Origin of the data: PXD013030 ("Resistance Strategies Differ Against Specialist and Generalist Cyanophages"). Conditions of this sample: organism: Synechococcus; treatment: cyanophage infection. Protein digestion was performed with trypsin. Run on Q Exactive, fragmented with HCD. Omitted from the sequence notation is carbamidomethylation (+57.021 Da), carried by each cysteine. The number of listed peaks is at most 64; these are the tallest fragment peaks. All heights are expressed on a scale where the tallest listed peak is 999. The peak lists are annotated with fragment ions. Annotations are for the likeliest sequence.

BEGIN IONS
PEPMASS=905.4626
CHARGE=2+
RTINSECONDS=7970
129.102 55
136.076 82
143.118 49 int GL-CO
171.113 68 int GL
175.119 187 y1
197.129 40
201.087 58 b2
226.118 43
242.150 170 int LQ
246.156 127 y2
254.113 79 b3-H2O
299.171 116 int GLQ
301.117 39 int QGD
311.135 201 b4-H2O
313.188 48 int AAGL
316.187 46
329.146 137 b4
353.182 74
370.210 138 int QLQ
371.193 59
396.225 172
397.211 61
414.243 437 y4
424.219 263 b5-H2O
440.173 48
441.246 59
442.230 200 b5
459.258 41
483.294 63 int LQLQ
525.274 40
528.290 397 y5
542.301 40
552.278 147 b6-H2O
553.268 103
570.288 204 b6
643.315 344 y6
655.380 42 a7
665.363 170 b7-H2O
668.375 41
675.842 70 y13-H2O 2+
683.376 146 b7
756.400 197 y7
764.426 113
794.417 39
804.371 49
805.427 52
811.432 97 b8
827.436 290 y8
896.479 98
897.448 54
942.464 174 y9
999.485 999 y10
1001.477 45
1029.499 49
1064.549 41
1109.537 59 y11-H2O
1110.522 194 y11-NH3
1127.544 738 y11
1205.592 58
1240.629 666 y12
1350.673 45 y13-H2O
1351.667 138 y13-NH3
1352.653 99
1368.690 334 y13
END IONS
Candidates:
* EAAGLQLQGDAIDNPAAR, probability 99%
Mods: none | Molecular formula: C75H124N24O28 | Theoretical neutral mass: 1808.9017 Da | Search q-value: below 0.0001 | Precursor neutral mass: 1808.911 Da